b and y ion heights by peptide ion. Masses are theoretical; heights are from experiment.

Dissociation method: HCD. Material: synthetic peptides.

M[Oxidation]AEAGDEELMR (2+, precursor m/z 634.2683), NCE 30
(175.12 | 170) "y1"
(219.08 | 689) "b2"
(306.16 | 90) "y2"
(348.12 | 509) "b3"
(419.16 | 90) "b4"
(419.24 | 120) "y3"
(460.71 | 10) "y8++"
(548.29 | 240) "y4"
(677.33 | 240) "y5"
(792.36 | 170) "y6"
(849.38 | 859) "y7"
(920.41 | 999) "y8"
(1049.46 | 709) "y9"
(1120.49 | 220) "y10"

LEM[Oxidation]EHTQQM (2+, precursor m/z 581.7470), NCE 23
(150.06 | 135) "y1"
(243.13 | 243) "b2"
(278.12 | 243) "y2"
(390.17 | 27) "b3"
(406.18 | 27) "y3"
(443.19 | 108) "b7++"
(460.68 | 27) "y7++"
(507.22 | 999) "y4"
(519.21 | 13) "b4"
(525.20 | 54) "y8++"
(644.28 | 40) "y5"
(656.27 | 81) "b5"
(757.32 | 67) "b6"
(773.32 | 40) "y6"
(885.38 | 446) "b7"
(920.36 | 283) "y7"
(1013.44 | 216) "b8"
(1049.40 | 67) "y8"

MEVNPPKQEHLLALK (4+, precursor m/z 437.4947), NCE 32
(147.11 | 340) "y1"
(260.20 | 200) "y2"
(261.09 | 160) "b2"
(331.23 | 210) "y3"
(347.73 | 30) "y6++"
(360.16 | 30) "b3"
(392.91 | 30) "y10+++"
(397.53 | 20) "b10+++"
(425.26 | 330) "y11+++"
(444.32 | 200) "y4"
(463.27 | 40) "y12+++"
(474.20 | 20) "b4"
(476.28 | 20) "y8++"
(496.30 | 10) "y13+++"
(540.33 | 100) "y9++"
(557.40 | 110) "y5"
(588.86 | 460) "y10++"
(595.78 | 50) "b10++"
(637.39 | 999) "y11++"
(652.33 | 10) "b11++"
(694.41 | 90) "y12++"
(823.50 | 40) "y7"
(951.56 | 60) "y8"
(1079.66 | 30) "y9"
(1176.71 | 70) "y10"

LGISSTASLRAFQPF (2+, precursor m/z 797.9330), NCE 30
(166.09 | 90) "y1"
(171.11 | 40) "b2"
(263.14 | 999) "y2"
(284.20 | 60) "b3"
(371.23 | 60) "b4"
(391.20 | 10) "y3"
(529.30 | 20) "b11++"
(666.87 | 20) "b13++"
(741.39 | 20) "y14++"
(765.40 | 60) "y6"
(878.49 | 40) "y7"
(965.52 | 140) "y8"
(986.56 | 40) "b10"
(1036.56 | 130) "y9"
(1057.60 | 30) "b11"
(1137.61 | 120) "y10"
(1204.67 | 110) "b12"
(1224.64 | 150) "y11"
(1311.67 | 200) "y12"
(1332.73 | 430) "b13"
(1481.77 | 10) "y14"

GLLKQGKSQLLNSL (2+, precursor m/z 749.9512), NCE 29
(132.10 | 61) "y1"
(171.11 | 651) "b2"
(219.13 | 484) "y2"
(284.20 | 620) "b3"
(333.18 | 590) "y3"
(412.29 | 257) "b4"
(446.26 | 227) "y4"
(470.78 | 121) "b9++"
(527.32 | 333) "b10++"
(540.35 | 696) "b5"
(559.34 | 106) "y5"
(583.87 | 696) "b11++"
(597.37 | 257) "b6"
(608.36 | 620) "y11++"
(640.89 | 999) "b12++"
(664.90 | 363) "y12++"
(684.40 | 787) "b13++"
(687.40 | 61) "y6"
(725.47 | 348) "b7"
(774.44 | 91) "y7"
(812.50 | 121) "b8"
(902.53 | 121) "y8"
(940.56 | 318) "b9"
(959.55 | 741) "y9"
(1053.64 | 681) "b10"
(1087.61 | 741) "y10"
(1166.73 | 969) "b11"
(1215.71 | 469) "y11"
(1280.77 | 91) "b12"
(1328.79 | 106) "y12"